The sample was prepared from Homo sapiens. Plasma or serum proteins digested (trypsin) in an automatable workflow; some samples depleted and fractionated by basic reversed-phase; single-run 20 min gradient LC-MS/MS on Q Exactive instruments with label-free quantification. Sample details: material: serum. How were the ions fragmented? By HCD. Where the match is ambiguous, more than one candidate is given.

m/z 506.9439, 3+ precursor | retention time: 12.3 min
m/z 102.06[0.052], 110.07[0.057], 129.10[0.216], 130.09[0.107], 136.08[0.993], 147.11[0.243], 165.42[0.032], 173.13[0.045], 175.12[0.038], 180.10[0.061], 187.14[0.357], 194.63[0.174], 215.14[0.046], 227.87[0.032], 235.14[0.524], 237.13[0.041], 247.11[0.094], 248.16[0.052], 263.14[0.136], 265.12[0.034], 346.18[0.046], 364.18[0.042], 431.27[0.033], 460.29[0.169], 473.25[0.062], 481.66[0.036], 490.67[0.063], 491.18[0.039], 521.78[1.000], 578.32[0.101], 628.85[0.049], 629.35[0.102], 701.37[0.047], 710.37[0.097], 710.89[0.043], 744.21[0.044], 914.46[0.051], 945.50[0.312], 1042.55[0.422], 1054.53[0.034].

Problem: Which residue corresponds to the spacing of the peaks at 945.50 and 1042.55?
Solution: They sit 97.05 apart, and that matches proline (P) (residue mass 97.05).

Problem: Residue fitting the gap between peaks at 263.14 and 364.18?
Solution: That is a gap of 101.04, so it matches threonine (T) (residue mass 101.05).

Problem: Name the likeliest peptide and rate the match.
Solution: {"VYTLPPSRDELTK": 0.99}

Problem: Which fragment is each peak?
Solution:
- imm. E, 102.06
- y1-H2O+, 129.10
- y1-NH3+, 130.09
- imm. Y, 136.08
- y1+, 147.11
- int(TL-CO), 187.14
- int(TL), 215.14
- a2+, 235.14
- y4-NH3++, 237.13
- int(YT-H2O), 247.11
- y2+, 248.16
- b2+, 263.14
- int(YT), 265.12
- b3-H2O+, 346.18
- b3+, 364.18
- y8++, 473.25
- y9++, 521.78
- y10++, 578.32
- y11++, 628.85
- y12-H2O++, 701.37
- y12++, 710.37
- y8+, 945.50
- y9+, 1042.55

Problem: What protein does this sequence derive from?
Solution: Immunoglobulin gamma-1 heavy chain (P0DOX5), residues 350 to 362; it is shared, with other genes numbering 1.

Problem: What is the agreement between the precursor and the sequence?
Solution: m/z calculated: 506.9436. Resulting error: +0.6 ppm.